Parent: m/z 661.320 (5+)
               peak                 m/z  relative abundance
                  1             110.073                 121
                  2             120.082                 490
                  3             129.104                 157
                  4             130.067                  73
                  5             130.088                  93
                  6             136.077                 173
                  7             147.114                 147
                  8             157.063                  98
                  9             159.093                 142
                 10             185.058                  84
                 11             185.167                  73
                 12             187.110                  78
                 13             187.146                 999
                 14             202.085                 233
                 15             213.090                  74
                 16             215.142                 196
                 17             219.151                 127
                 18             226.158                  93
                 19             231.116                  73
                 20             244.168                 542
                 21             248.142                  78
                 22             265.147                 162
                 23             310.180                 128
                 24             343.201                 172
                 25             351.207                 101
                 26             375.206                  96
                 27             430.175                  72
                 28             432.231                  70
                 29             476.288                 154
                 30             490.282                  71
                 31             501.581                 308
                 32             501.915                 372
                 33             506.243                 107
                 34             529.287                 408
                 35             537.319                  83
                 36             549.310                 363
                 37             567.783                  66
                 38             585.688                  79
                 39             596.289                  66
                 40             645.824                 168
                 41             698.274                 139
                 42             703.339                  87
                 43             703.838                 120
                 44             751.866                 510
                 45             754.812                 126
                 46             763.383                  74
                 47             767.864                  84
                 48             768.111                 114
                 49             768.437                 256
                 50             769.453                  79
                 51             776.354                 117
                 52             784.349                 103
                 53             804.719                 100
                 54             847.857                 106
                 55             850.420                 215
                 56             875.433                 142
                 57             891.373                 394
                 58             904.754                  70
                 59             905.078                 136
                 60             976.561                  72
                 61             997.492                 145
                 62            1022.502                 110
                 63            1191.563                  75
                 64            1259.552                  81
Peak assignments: 147.114 (y1 +K), 244.168 (y2 +P), 375.206 (y3 +M), 432.231 (y4 +G), 529.287 (y5 +P), 265.147 (y5²⁺), 763.383 (y7 +SF), 850.420 (y8 +S), 997.492 (y9 +F), 567.783 (y10²⁺ +H), 1191.563 (y11 +G), 596.289 (y11²⁺), 645.824 (y12²⁺ +V), 703.339 (y13²⁺ +D), 751.866 (y14²⁺ +P), 501.581 (y14³⁺), 129.104 (y1-H2O), 130.088 (y1-NH3), 226.158 (y2-H2O), 506.243 (int(PDVGH)), 110.073 (immonium H), 120.082 (immonium F), 501.915 (y14³⁺ isotope), 703.838 (y13²⁺ isotope)
Putative peptide: (ac)-DTDTLEVMRKPRC(cam)GVPDVGHFSSFPGMPK
Estimated probability: 90%
Alternative assignments: none
Mods: acetylation on the N-terminus and carbamidomethylation on C13
Theoretical neutral mass: 3301.5682 Da
Bonds covered: 13 of 28
Species: Homo sapiens
Measured neutral mass: 3301.564 Da

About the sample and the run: This sample is of Homo sapiens origin. The experiment used HCD for fragmentation.